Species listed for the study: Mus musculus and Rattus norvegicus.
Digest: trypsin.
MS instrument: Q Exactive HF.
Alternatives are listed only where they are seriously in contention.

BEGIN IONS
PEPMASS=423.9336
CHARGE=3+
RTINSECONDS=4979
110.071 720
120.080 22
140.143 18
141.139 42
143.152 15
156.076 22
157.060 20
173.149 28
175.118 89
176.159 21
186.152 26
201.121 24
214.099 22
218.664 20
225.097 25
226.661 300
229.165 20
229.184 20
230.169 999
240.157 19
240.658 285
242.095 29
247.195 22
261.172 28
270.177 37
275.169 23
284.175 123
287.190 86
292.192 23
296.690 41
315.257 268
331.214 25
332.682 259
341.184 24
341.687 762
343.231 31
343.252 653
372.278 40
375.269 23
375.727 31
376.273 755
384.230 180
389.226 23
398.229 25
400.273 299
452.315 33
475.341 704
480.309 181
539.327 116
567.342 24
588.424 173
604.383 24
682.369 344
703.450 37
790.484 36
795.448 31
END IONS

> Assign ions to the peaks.
376.273 (y1 +K[+229.1629]), 475.341 (y2 +V), 588.424 (y3 +I), 703.450 (y4 +D), 790.484 (y5 +S), 343.252 (b1 +[+229.1629]-I), 480.309 (b2 +H), 240.658 (b2++), 567.342 (b3 +S), 284.175 (b3++), 682.369 (b4 +D), 341.687 (b4++), 795.448 (b5 +I), 398.229 (b5++), 275.169 (b3-H2O++), 332.682 (b4-H2O++), 389.226 (b5-H2O++), 315.257 (a1), 452.315 (a2), 225.097 (internal HS), 110.071 (imm(H)), 230.169 (intact tag)

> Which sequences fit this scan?
[+229.1629]-IHSDIVK[+229.1629], 99%

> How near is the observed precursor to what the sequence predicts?
Since the calculated m/z is 423.9359, the error works out to -5.4 ppm.

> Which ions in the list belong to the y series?
y1, y2, y3, y4 and y5.